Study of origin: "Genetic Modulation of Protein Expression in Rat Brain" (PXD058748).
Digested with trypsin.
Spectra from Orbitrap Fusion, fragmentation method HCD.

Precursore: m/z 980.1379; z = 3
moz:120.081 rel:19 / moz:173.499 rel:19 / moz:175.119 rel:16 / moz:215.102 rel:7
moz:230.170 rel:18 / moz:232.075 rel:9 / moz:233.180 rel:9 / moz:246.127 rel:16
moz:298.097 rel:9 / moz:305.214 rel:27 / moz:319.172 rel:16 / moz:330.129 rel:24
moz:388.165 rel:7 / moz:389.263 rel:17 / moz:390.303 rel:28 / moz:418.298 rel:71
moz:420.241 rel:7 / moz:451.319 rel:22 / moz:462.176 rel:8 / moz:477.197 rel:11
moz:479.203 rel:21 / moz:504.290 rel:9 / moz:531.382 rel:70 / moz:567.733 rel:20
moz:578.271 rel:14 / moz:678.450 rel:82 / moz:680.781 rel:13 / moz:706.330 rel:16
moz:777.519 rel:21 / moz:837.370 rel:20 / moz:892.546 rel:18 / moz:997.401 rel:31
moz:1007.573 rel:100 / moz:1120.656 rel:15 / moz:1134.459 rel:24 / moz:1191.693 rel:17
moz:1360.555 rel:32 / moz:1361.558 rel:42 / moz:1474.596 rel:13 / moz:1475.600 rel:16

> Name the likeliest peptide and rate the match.
(tmtpro)-ILFVDDIAC(cam)INPEHC(cam)MQVC(cam)GSR, 0.99

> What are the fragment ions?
[(120.081, "Imm-F"), (175.119, "y1+"), (215.102, "int(VD)"), (232.075, "int(AC(cam))"), (298.097, "int(HC(cam))"), (305.214, "cleaved tag"), (319.172, "y3+"), (330.129, "int(VDD)"), (388.165, "int(C(cam)IN)"), (390.303, "a1+"), (418.298, "b1+"), (462.176, "y4-NH3+"), (477.197, "int(FVDD)"), (479.203, "y4+"), (531.382, "b2+"), (567.733, "y9++"), (578.271, "y5+"), (678.450, "b3+"), (680.781, "y11++"), (706.330, "y6+"), (777.519, "b4+"), (837.370, "y7+"), (892.546, "b5+"), (997.401, "y8+"), (1007.573, "b6+"), (1120.656, "b7+"), (1134.459, "y9+"), (1191.693, "b8+"), (1360.555, "y11+"), (1361.558, "y11+ M+1"), (1474.596, "y12+"), (1475.600, "y12+ M+1")]

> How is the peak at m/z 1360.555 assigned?
Ion y11+ is the peak at m/z 1360.555: the last 11 residues (PEHCMQVCGSR), charge 1+.